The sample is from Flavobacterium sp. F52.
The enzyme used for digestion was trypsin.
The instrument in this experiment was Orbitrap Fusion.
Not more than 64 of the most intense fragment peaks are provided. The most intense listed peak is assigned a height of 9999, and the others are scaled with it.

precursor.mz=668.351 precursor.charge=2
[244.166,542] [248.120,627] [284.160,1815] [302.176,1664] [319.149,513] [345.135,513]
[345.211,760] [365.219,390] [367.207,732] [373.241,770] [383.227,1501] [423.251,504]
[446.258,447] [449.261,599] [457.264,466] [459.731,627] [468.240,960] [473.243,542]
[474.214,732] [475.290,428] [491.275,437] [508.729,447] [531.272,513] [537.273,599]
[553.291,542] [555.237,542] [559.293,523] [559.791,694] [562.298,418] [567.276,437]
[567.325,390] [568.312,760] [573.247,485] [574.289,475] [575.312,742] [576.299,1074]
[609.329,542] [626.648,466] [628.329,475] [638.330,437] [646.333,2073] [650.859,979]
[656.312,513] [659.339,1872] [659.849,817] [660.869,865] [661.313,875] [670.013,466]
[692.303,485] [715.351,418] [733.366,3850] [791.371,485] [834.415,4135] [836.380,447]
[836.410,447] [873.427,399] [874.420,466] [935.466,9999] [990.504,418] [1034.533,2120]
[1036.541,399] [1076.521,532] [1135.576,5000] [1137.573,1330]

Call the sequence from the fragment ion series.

For precursor m/z 668.351 and charge 2+: neutral mass 1334.687 Da.

y series from the C-terminal end, starting value H2O + H+ (19.018):
y2 244.166: +225.148 = a gap consistent with K + P
y3 345.211: +101.045 = T
y4 446.258: +101.047 = T
y5 575.312: +129.054 = E
y6 646.333: +71.021 = A
y7 733.366: +87.033 = S
y8 834.415: +101.049 = T
y9 935.466: +101.051 = T
y10 1034.533: +99.067 = V
y11 1135.576: +101.043 = T
Intact peptide (MH+) less the final y ion: 200.12 = a gap consistent with L/I + S, or T + V

What the steps support is [200.12]TVTTSAETT[225.148]; they leave the rest open.

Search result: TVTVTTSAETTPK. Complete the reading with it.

200.12: TV, 200.116 by calculation
225.148: PK, 225.148 by calculation
Peptide mass: 1334.693 Da (calculated).

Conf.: 0.99
What each peak is:
* 244.17 = y2
* 345.21 = y3
* 446.26 = y4
* 575.31 = y5
* 646.33 = y6
* 733.37 = y7
* 834.42 = y8
* 935.47 = y9
* 468.24 = y9++
* 1034.53 = y10
* 1135.58 = y11
* 302.18 = b3
* 628.33 = y6-H2O
* 715.35 = y7-H2O
* 459.73 = y9-NH3++
* 559.29 = y11-H2O++
* 559.79 = y11-NH3++
* 284.16 = b3-H2O
* 383.23 = b4-H2O
* 659.34 = p-H2O++
* 659.85 = p-NH3++